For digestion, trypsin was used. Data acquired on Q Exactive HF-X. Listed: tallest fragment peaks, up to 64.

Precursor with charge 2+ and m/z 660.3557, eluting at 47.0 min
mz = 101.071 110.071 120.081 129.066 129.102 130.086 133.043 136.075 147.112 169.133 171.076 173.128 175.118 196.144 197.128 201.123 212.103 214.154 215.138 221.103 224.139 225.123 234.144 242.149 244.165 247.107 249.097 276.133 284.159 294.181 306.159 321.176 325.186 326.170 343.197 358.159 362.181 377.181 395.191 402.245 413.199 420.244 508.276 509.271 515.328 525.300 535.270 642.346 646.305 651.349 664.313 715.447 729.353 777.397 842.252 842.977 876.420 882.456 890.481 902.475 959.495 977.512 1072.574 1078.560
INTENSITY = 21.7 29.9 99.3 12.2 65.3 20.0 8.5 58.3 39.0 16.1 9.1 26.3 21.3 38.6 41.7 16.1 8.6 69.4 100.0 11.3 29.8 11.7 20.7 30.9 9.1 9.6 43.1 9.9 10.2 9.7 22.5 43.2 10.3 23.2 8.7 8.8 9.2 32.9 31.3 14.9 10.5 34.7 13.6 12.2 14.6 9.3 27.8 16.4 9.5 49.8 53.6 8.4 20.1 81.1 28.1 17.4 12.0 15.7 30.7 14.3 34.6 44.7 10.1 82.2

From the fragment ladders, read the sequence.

The uncharged mass of the precursor at m/z 660.3557 (2+) is 1318.697 Da.

y ions read from the C-terminal end; the starting point is water plus a proton (19.018):
y1 147.112: +128.094 = K
y2 234.144: +87.032 = S
y3 321.176: +87.032 = S
y4 420.244: +99.068 = V
y5 535.270: +115.026 = D
y6 664.313: +129.043 = E
y7 777.397: +113.084 = L/I
y8 890.481: +113.084 = L/I
y9 977.512: +87.031 = S
y10 1078.560: +101.048 = T
Delta (MH+ - last y): 241.14 = a mass that would fit L/I + Q

The b series goes from the N-terminus, and its starting value is a proton (1.007):
b2 242.149: +241.142 = a mass that would fit L/I + Q
b3 343.197: +101.048 = T

Sequence with mass gaps: {241.142}TSLLEDVSSK. Any L could be I.

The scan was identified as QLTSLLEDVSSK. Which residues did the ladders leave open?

QL accounts for the 241.142 gap (calc. 241.143).
The peptide's calculated mass is 1318.698 Da.

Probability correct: 0.99
Annotated peaks:
* 147.11 = y1
* 234.14 = y2
* 321.18 = y3
* 420.24 = y4
* 535.27 = y5
* 664.31 = y6
* 777.40 = y7
* 890.48 = y8
* 977.51 = y9
* 1078.56 = y10
* 242.15 = b2
* 343.20 = b3
* 129.10 = y1-H2O
* 130.09 = y1-NH3
* 646.31 = y6-H2O
* 959.50 = y9-H2O
* 224.14 = b2-H2O
* 225.12 = b2-NH3
* 325.19 = b3-H2O
* 326.17 = b3-NH3
* 413.20 = b4-NH3
* 525.30 = b5-H2O
* 882.46 = b8-H2O
* 101.07 = a1
* 214.15 = a2
* 651.35 = precursor-H2O++
* 173.13 = internal SL-CO
* 197.13 = internal LT-H2O
* 201.12 = internal SL
* 215.14 = internal LT
* 358.16 = internal LED